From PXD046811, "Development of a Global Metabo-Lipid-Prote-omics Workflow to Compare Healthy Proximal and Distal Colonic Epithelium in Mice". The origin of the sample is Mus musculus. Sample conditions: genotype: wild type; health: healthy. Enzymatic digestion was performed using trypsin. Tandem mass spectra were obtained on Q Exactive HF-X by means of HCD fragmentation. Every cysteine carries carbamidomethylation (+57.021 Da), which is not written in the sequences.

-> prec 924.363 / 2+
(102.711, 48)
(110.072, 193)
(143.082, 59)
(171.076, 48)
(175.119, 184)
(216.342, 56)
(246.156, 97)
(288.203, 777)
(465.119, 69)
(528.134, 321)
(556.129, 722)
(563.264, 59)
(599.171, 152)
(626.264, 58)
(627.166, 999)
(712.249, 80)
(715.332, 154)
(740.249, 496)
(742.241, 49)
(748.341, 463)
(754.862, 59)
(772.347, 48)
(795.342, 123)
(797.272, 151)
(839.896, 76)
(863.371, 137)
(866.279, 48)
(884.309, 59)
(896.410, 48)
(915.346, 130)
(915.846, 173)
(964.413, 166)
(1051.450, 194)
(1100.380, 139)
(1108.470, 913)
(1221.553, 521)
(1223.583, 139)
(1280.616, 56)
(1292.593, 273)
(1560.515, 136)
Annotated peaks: no ion series assigned
Proposed sequence: unknown
Precursor neutral mass: 1846.711 Da